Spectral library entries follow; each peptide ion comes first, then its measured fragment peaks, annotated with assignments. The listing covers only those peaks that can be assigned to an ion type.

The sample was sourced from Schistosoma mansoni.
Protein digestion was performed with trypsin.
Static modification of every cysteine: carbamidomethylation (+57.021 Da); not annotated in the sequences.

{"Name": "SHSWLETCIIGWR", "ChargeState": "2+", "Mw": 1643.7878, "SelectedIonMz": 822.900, "productMz": [159.0916, 175.1188, 197.1042, 225.0980, 294.1193, 312.1287, 905.4698, 1034.5044, 1147.5957, 1333.6758, 1420.7094], "relInt": [16, 78, 13, 100, 13, 25, 25, 20, 45, 39, 78], "ann": ["immonium W", "y1+", "a2+", "b2+", "b3-H2O+", "b3+", "y7+", "y8+", "y9+", "y10+", "y11+"]}
Estimated probability: 99%

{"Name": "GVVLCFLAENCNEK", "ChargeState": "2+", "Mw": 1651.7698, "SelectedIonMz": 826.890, "productMz": [120.0797, 129.1024, 130.0863, 133.0430, 147.1124, 157.0972, 185.1647, 213.1597, 256.1655, 274.1216, 275.0816, 280.1116, 308.1064, 369.2505, 373.1907, 390.1974, 404.1248, 421.1909, 518.1674, 533.2032, 550.2293, 647.2458, 664.2720, 775.3029, 793.3138, 847.3307, 864.3516, 977.4335, 1124.5054, 1267.5128, 1284.5332, 1397.6134], "relInt": [10, 32, 4, 12, 6, 30, 8, 7, 74, 15, 4, 7, 14, 8, 8, 14, 8, 19, 4, 4, 19, 10, 42, 6, 44, 6, 100, 64, 68, 7, 47, 24], "ann": ["immonium F", "a2+", "y1-NH3+", "immonium C(cam)", "y1+", "b2+", "int(VL-CO)", "int(VL)", "b3+", "int(LC)", "int(NC)", "int(CF-CO)", "int(CF)", "b4+", "int(VLC)", "y3+", "int(ENC)", "int(LCF)", "int(ENCN)", "y4-NH3+", "y4+", "y5-NH3+", "y5+", "y6-H2O+", "y6+", "y7-NH3+", "y7+", "y8+", "y9+", "y10-NH3+", "y10+", "y11+"]}
Estimated probability: 99%

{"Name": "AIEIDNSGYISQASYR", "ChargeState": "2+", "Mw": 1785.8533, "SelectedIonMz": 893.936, "productMz": [136.0757, 157.1336, 175.1189, 185.1285, 215.1390, 225.1230, 230.0771, 243.1338, 314.1709, 338.1818, 340.1504, 358.1612, 425.2138, 427.2552, 496.2502, 624.3091, 694.3182, 711.3413, 824.4261, 987.4872, 1044.5096, 1113.5300, 1131.5417, 1228.5648, 1245.5859, 1342.5999, 1343.5876, 1360.6125, 1456.6677, 1473.6959, 1584.7223, 1585.7161, 1602.7313], "relInt": [4, 64, 13, 58, 11, 5, 4, 7, 44, 6, 8, 4, 14, 3, 15, 11, 4, 75, 55, 28, 83, 3, 53, 9, 64, 5, 21, 100, 6, 31, 3, 5, 16], "ann": ["immonium Y", "a2+", "y1+", "b2+", "int(IE-CO)", "int(IE-H2O)", "int(DN)", "int(IE)", "b3+", "y2+", "int(EID-H2O)", "int(EID)", "y3+", "b4+", "y4+", "y5+", "y6-NH3+", "y6+", "y7+", "y8+", "y9+", "y10-H2O+", "y10+", "y11-NH3+", "y11+", "y12-H2O+", "y12-NH3+", "y12+", "y13-NH3+", "y13+", "y14-H2O+", "y14-NH3+", "y14+"]}
Estimated probability: 99%

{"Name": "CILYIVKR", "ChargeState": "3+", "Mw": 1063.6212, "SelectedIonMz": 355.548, "productMz": [84.0813, 86.0971, 133.0430, 136.0760, 175.1192, 246.1273, 249.1598, 274.1220, 277.1548, 286.1877, 303.2139, 339.7187, 369.1959, 387.2057, 402.2824, 515.3656, 678.4297, 791.5150], "relInt": [14, 100, 12, 37, 26, 30, 29, 12, 12, 4, 15, 3, 5, 10, 43, 51, 53, 8], "ann": ["immonium K-NH3", "immonium L/I", "a1+", "immonium Y", "y1+", "a2+", "int(LY-CO)", "b2+", "int(LY)", "y2-NH3+", "y2+", "y5++", "b3-H2O+", "b3+", "y3+", "y4+", "y5+", "y6+"]}
Estimated probability: 99%